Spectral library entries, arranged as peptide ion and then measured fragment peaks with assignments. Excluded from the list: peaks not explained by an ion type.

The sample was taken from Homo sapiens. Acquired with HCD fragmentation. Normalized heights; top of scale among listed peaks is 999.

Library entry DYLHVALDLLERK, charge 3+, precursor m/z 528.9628
```
[545.340, 999] y4
[251.102, 852] a2
[432.256, 639] y3
[927.456, 504] b8
[773.451, 476] y6
[957.572, 434] y8
[658.424, 432] y5
[699.339, 423] b6
[597.354, 401] y10^2
[628.308, 385] b5
[251.149, 257] LH internal
[1056.641, 241] y9
[201.123, 219] LD-CO internal
[279.097, 216] b2
[329.716, 216] y5^2
[209.140, 194] HV-CO internal
[237.136, 183] HV internal
[653.895, 180] y11^2
[303.214, 180] y2
[886.534, 150] y7
[812.429, 140] b7
[273.173, 133] y4^2
[350.217, 132] LHV internal
[229.118, 110] LD internal
[147.113, 105] y1
```
Conf.: firm

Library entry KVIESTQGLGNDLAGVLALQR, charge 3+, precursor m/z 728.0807
```
[756.474, 999] y7
[827.511, 766] y8
[600.384, 562] y5
[242.150, 454] LQ internal
[185.165, 453] VI-CO internal
[487.300, 382] y4
[213.160, 291] VI internal
[175.119, 217] y1
[157.134, 202] LA-CO internal
[416.262, 200] y3
[621.822, 168] b12^2
[287.099, 165] GND internal
[956.541, 160] b9
[843.460, 149] b8
[185.129, 145] LA internal
[699.451, 117] y6
[303.178, 96] y2
[786.433, 94] b7
[341.256, 89] b3
[101.071, 83] imm(Q)
[470.295, 82] b4
[400.181, 80] LGND internal
```
Conf.: firm